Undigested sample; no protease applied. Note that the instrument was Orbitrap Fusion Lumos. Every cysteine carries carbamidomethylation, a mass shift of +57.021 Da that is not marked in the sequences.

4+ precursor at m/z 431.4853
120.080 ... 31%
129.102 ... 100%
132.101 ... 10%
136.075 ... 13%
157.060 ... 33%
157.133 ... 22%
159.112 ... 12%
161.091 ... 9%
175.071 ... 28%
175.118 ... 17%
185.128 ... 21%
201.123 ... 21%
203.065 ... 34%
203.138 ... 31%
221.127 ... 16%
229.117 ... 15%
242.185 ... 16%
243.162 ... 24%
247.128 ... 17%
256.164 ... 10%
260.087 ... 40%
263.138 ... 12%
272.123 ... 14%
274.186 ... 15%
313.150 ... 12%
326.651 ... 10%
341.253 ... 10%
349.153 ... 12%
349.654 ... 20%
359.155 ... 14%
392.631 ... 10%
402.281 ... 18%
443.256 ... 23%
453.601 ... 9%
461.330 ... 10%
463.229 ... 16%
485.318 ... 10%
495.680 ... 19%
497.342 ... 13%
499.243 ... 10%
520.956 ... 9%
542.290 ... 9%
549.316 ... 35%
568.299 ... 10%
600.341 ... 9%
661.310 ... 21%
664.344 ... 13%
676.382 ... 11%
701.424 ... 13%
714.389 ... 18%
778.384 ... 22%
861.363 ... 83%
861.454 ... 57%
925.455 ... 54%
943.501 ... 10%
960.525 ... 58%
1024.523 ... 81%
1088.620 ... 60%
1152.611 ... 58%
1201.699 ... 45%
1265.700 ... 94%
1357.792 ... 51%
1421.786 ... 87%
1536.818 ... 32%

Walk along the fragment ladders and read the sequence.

The precursor, m/z 431.4853 with charge state 4+, has neutral mass 1721.912 Da.

Take water plus a proton (19.018) as the start and read the y series from the C-terminus:
y1 175.118: +156.100 = R
y2 274.186: +99.068 = V
y3 402.281: +128.095 = K
y4 549.316: +147.035 = M(+15.99)
y5 664.344: +115.028 = D
y6 778.384: +114.040 = N
y7 925.455: +147.071 = F
y8 1024.523: +99.068 = V
y9 1152.611: +128.088 = K
y10 1265.700: +113.089 = L/I
y? 1421.786: +156.086 = a gap consistent with R, or G + V
y? 1536.818: +115.032 = D
End of the y ladder to MH+: 186.10 = a gap consistent with S + V

Result: <gap 186.10>D<gap 156.086>LKVFNDM(ox)KVR, incomplete where a mass is shown. L is written for L/I.

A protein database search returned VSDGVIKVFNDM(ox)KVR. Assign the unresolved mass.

Gap 186.10 -> VS (186.100)
Gap 156.086 -> GV (156.090)
Total: 1721.913 Da calculated, 1721.912 Da from the precursor.

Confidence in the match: confident
Peaks accounted for: y10 = 1265.700, y12 = 1421.786, y8 = 1024.523, y9-CH4SO = 1088.620, y9 = 1152.611, y8-CH4SO = 960.525, y7-CH4SO = 861.454, y7 = 925.455, y12-CH4SO = 1357.792, y10-CH4SO = 1201.699, int. SDG = 260.087, y4 = 549.316, y13 = 1536.818, immonium F = 120.080, y6 = 778.384, y6-CH4SO = 714.389, y3 = 402.281, y1 = 175.118, y7 2+ = 463.229, y2 = 274.186, b4 = 359.155, int. DGV = 272.123, y5 = 664.344, a2 = 159.112, y4-CH4SO = 485.318, int. VIK = 341.253, y9-NH3 2+ = 568.299, y5-CH4SO = 600.341